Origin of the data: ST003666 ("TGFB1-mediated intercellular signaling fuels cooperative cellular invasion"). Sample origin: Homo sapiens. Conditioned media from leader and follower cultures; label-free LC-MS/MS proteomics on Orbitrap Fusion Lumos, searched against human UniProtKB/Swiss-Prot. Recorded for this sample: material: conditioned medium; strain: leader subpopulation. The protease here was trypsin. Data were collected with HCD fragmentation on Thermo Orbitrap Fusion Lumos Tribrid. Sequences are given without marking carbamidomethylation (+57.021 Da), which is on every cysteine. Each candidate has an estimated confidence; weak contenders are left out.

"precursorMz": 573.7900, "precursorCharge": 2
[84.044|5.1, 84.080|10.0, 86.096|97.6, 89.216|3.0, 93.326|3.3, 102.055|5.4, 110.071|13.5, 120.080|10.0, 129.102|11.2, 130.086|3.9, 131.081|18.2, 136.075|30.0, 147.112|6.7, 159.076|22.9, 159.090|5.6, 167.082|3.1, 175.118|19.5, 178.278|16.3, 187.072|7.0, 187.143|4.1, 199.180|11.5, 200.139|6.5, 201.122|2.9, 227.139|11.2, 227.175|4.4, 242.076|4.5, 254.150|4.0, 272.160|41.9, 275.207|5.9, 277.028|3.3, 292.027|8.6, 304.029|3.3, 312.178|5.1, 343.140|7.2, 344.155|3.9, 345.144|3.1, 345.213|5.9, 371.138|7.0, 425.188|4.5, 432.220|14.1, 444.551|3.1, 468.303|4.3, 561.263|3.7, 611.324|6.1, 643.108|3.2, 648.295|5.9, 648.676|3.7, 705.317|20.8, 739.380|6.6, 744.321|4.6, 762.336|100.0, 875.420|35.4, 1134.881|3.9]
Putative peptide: SALLGGSEAGER, secure
Modified residues: none
Formula: C46H79N15O19
Bonds covered: 8 of 11
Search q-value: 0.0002
Source protein: Neurosecretory protein VGF (VGF, O15240)
Taxon: Homo sapiens
Fragment matches: 175.118 y1 +R, 432.220 y4 +AGE, 561.263 y5 +E, 648.295 y6 +S, 705.317 y7 +G, 762.336 y8 +G, 875.420 y9 +L, 159.076 b2 +SA, 272.160 b3 +L, 344.155 y3-NH3, 744.321 y8-H2O, 254.150 b3-H2O, 131.081 a2, 187.072 int GE, 199.180 int LL-CO, 227.175 int LL, 84.044 Imm-E-H2O, 86.096 Imm-L/I, 102.055 Imm-E